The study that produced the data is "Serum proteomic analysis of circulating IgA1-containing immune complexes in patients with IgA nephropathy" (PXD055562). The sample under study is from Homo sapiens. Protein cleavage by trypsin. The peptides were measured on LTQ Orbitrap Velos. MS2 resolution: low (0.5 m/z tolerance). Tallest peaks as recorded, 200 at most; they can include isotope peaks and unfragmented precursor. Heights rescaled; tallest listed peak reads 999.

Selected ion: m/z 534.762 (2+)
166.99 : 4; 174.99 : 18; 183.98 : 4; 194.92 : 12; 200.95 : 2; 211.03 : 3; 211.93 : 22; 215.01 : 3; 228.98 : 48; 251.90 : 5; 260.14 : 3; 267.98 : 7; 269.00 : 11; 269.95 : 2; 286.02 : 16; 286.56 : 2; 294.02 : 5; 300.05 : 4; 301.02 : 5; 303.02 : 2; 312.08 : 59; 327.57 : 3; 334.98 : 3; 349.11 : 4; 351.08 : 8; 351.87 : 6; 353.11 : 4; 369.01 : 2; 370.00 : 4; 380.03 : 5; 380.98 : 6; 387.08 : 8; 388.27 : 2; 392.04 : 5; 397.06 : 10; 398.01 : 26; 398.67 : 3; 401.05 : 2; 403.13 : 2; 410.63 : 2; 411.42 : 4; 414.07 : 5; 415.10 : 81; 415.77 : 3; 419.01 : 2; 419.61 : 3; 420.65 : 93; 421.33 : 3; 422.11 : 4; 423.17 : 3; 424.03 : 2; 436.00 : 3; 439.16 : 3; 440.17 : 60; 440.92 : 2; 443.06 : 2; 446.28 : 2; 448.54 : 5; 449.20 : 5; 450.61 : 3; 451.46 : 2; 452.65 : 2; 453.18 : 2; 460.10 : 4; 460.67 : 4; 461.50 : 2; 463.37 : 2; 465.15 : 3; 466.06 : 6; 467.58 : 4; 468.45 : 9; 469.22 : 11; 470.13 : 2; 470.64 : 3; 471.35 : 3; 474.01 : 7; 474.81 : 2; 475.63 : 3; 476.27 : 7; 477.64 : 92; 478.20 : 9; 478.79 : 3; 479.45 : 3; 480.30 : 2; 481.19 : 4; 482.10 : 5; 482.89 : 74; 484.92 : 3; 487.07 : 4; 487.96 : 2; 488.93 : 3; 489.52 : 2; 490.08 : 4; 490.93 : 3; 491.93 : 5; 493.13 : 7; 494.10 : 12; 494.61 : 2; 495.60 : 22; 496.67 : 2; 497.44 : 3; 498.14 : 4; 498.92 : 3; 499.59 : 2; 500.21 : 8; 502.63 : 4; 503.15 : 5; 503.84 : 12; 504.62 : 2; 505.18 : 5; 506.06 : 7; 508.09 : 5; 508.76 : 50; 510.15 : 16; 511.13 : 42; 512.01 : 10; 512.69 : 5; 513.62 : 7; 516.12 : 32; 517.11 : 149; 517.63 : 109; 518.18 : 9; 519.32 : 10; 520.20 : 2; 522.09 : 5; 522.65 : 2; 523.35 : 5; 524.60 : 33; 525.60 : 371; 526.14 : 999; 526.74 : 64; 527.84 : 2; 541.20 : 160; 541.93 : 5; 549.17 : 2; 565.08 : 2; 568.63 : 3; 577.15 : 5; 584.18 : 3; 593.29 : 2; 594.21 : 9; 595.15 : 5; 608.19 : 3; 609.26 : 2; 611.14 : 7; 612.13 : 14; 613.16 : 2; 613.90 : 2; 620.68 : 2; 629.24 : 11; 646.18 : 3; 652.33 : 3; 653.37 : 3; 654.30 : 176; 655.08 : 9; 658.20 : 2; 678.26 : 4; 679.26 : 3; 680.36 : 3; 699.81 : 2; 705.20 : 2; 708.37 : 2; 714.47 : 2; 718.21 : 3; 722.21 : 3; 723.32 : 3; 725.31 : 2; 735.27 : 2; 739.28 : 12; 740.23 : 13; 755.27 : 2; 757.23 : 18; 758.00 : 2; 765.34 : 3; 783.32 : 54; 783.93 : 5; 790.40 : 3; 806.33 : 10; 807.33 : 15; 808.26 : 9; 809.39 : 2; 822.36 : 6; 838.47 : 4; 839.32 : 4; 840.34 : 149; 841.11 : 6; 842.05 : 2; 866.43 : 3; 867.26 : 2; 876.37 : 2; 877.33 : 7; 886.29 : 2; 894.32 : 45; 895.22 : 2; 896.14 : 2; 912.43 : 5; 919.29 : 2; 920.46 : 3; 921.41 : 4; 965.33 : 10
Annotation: 211.93 [b2-NH3], 228.98 [b2], 312.08 [y2], 398.01 [b4-NH3], 415.10 [b4], 420.65 [y7(2+)], 440.17 [y3], 477.64 [y8(2+)], 511.13 [b5-NH3], 512.01 [b5-NH3 isotope], 526.14 [parent-H2O(2+)], 541.20 [y4], 654.30 [y5], 783.32 [y6], 840.34 [y7], 894.32 [b8], 895.22 [b8 isotope]
Peptide: NNGEITQHR
Confidence: confident, 99%
Next best: none
Modified residues: none; Elemental formula: C42H69N17O16; Calculated monoisotopic mass: 1067.5108 Da; Bond coverage: 8 of 8; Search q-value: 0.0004; Source protein: C4b-binding protein alpha chain (C4BPA, P04003); Protein positions: 371-379; Protein's organism: Homo sapiens; Measured neutral mass: 1067.509 Da; Residues whose order the peaks leave open: none